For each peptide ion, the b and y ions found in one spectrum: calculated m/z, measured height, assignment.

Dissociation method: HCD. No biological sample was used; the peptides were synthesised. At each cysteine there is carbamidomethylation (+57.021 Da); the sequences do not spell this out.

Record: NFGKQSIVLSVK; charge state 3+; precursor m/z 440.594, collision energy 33
(147.113, 430) [y1];(223.652, 30) [y4^2];(246.181, 280) [y2];(262.119, 120) [b2];(273.186, 40) [y5^2];
(319.140, 50) [b3];(331.666, 10) [b6^2];(333.213, 639) [y3];(388.208, 20) [b7^2];(446.297, 859) [y4];
(447.235, 20) [b4];(501.321, 50) [y9^2];(529.832, 130) [y10^2];(545.366, 999) [y5];(575.294, 30) [b5];
(603.366, 50) [y11^2];(658.450, 110) [y6];(662.326, 130) [b6];(745.482, 210) [y7];(775.410, 30) [b7];
(873.540, 150) [y8]

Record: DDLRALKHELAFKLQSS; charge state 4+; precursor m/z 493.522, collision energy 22
(106.050, 500) [y1];(193.082, 400) [y2];(355.198, 100) [y6^2];(390.716, 100) [y7^2];(397.888, 699) [b10^3];
(421.567, 599) [b11^3];(475.264, 100) [b8^2];(539.786, 400) [b9^2];(562.320, 200) [y5];(581.009, 200) [y15^3];
(593.669, 500) [b15^3];(596.328, 300) [b10^2];(622.679, 999) [b16^3];(631.846, 300) [b11^2];(709.388, 400) [y6];
(780.425, 300) [y7]

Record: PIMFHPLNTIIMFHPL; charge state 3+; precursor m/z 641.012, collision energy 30
(211.144, 649) [b2];(229.155, 999) [y2];(366.214, 180) [y3];(475.749, 310) [b8^2];(513.282, 180) [y4];
(526.273, 310) [b9^2];(626.312, 390) [b5];(644.323, 260) [y5];(757.407, 490) [y6];(855.947, 240) [y14^2];
(870.491, 190) [y7];(1051.539, 240) [b9];(1085.581, 160) [y9];(1164.623, 140) [b10]

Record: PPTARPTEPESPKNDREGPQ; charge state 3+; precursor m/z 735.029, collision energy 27
(195.113, 57) [b2];(244.129, 86) [y2];(301.151, 29) [y3];(425.725, 200) [b8^2];(472.233, 86) [y8^2];
(520.760, 971) [y9^2];(523.299, 57) [b5];(538.772, 285) [b10^2];(564.276, 742) [y10^2];(582.288, 342) [b11^2];
(586.294, 200) [y5];(677.323, 999) [y12^2];(694.862, 200) [b13^2];(701.321, 86) [y6];(751.884, 57) [b14^2];
(809.397, 171) [b15^2];(815.364, 314) [y7];(840.895, 114) [y15^2];(850.442, 485) [b8];(943.459, 114) [y8];
(951.969, 29) [b17^2];(954.464, 57) [y17^2];(980.480, 86) [b18^2];(1004.988, 257) [y18^2];(1040.512, 257) [y9];
(1053.514, 971) [y19^2];(1076.537, 285) [b10];(1127.544, 114) [y10];(1163.569, 257) [b11];(1353.639, 57) [y12]

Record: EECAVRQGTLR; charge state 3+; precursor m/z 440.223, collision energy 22
(175.119, 10) [y1];(259.092, 40) [b2];(288.203, 20) [y2];(365.720, 649) [y6^2];(389.251, 30) [y3];
(415.254, 649) [y7^2];(446.272, 100) [y4];(450.772, 999) [y8^2];(530.788, 919) [y9^2];(574.331, 70) [y5];
(595.309, 70) [y10^2]

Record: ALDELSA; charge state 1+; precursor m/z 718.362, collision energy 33
(177.087, 40) [y2];(185.128, 190) [b2];(290.171, 80) [y3];(300.155, 410) [b3];(429.198, 999) [b4];
(542.282, 210) [b5];(629.314, 110) [b6]

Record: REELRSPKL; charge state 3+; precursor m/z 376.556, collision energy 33
(132.102, 450) [y1];(260.197, 40) [y2];(286.151, 170) [b2];(300.695, 40) [y5^2];(342.693, 999) [b5^2];
(386.209, 789) [b6^2];(415.194, 460) [b3];(434.735, 220) [b7^2];(486.280, 20) [y8^2];(498.783, 779) [b8^2];
(528.278, 170) [b4];(600.383, 60) [y5];(684.379, 40) [b5];(868.464, 10) [b7]

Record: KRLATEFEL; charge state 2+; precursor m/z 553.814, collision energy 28
(132.102, 200) [y1];(261.145, 80) [y2];(350.211, 70) [b6^2];(408.213, 50) [y3];(423.745, 300) [b7^2];
(469.325, 60) [b4];(488.267, 999) [b8^2];(570.372, 40) [b5];(699.415, 519) [b6];(846.483, 519) [b7];
(975.526, 430) [b8]

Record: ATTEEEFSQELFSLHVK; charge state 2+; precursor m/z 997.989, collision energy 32
(147.113, 156) [y1];(173.092, 62) [b2];(246.181, 239) [y2];(383.240, 635) [y3];(403.182, 219) [b4];
(496.324, 208) [y4];(532.225, 219) [b5];(583.356, 552) [y5];(661.268, 250) [b6];(730.425, 489) [y6];
(796.901, 42) [y13^2];(808.336, 125) [b7];(843.509, 395) [y7];(911.947, 52) [y15^2];(972.551, 468) [y8];
(1100.610, 323) [y9];(1187.642, 999) [y10];(1334.710, 739) [y11];(1463.753, 364) [y12];(1592.796, 198) [y13]

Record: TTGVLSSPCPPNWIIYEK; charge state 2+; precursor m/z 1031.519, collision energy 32
(147.113, 70) [y1];(203.103, 130) [b2];(260.124, 280) [b3];(276.155, 100) [y2];(359.193, 350) [b4];
(439.219, 300) [y3];(472.277, 100) [b5];(552.303, 210) [y4];(559.309, 30) [b6];(580.311, 160) [y9^2];
(646.341, 40) [b7];(660.326, 20) [y10^2];(665.387, 100) [y5];(708.853, 60) [y11^2];(851.466, 90) [y6];
(903.424, 20) [b9];(965.509, 30) [y7];(1062.562, 100) [y8];(1159.615, 999) [y9];(1211.573, 20) [b12];
(1319.645, 70) [y10];(1416.698, 549) [y11];(1503.730, 160) [y12];(1590.762, 170) [y13];(1703.846, 60) [y14]

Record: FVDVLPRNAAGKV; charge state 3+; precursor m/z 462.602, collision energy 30
(118.086, 50) [y1];(246.181, 90) [y2];(247.144, 250) [b2];(303.203, 80) [y3];(362.171, 120) [b3];
(374.240, 20) [y4];(406.741, 230) [y8^2];(414.242, 10) [b7^2];(461.239, 20) [b4];(463.283, 300) [y9^2];
(512.817, 200) [y10^2];(570.330, 999) [y11^2];(619.864, 210) [y12^2];(715.421, 10) [y7];(812.474, 340) [y8];
(925.558, 80) [y9]

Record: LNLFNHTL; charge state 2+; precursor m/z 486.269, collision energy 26
(132.102, 160) [y1];(228.134, 999) [b2];(341.218, 120) [b3];(370.208, 130) [y3];(372.706, 70) [y6^2];
(420.722, 40) [b7^2];(484.251, 410) [y4];(631.320, 480) [y5];(744.404, 759) [y6];(840.436, 60) [b7];
(858.447, 360) [y7]

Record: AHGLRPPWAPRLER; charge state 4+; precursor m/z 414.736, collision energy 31
(175.119, 60) [y1];(209.103, 140) [b2];(335.703, 10) [y5^2];(371.222, 20) [y6^2];(374.545, 40) [y9^3];
(417.246, 20) [y3];(426.579, 10) [y10^3];(458.251, 20) [b8^2];(464.262, 70) [y7^2];(483.281, 999) [y12^3];
(512.788, 80) [y8^2];(528.967, 100) [y13^3];(561.314, 150) [y9^2]

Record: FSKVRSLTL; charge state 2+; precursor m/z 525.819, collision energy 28
(132.102, 210) [y1];(233.150, 519) [y2];(235.108, 290) [b2];(346.234, 20) [y3];(353.206, 20) [b6^2];
(363.203, 100) [b3];(408.769, 959) [y7^2];(409.748, 220) [b7^2];(452.285, 999) [y8^2];(460.272, 849) [b8^2];
(462.271, 130) [b4];(589.367, 380) [y5];(618.372, 90) [b5];(688.435, 929) [y6];(705.404, 50) [b6];
(816.530, 729) [y7];(818.488, 529) [b7];(903.562, 490) [y8];(919.536, 230) [b8]